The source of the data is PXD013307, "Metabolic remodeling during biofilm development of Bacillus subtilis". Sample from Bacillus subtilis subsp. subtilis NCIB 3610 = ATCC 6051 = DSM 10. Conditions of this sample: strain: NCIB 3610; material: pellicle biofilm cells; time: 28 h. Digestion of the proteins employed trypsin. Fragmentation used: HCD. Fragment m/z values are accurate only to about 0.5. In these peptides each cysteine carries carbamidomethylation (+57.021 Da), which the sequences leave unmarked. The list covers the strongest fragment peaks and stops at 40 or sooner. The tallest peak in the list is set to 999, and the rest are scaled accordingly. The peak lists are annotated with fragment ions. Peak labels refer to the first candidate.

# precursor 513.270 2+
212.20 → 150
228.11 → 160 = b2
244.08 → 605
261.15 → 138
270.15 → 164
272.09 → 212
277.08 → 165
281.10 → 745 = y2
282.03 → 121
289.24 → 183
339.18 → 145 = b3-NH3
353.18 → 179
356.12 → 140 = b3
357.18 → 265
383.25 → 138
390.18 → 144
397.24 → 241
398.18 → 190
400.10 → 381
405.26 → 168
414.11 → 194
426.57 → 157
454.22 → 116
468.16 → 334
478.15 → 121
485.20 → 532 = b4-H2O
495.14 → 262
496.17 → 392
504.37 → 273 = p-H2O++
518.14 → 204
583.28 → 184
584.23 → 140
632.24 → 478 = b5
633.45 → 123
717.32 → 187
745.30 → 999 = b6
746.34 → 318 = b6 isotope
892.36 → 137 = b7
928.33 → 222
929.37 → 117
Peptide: KVQFEIFD
Certainty: strong
Modifications: none; Backbone bonds with an ion: 5 of 7; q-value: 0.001; From protein: RNA-binding protein KhpA (khpA, O31738); Position in protein: 74-81; Species: Bacillus subtilis; Precursor neutral mass: 1024.525 Da; Order taken from the database: K1-V2, F4-E5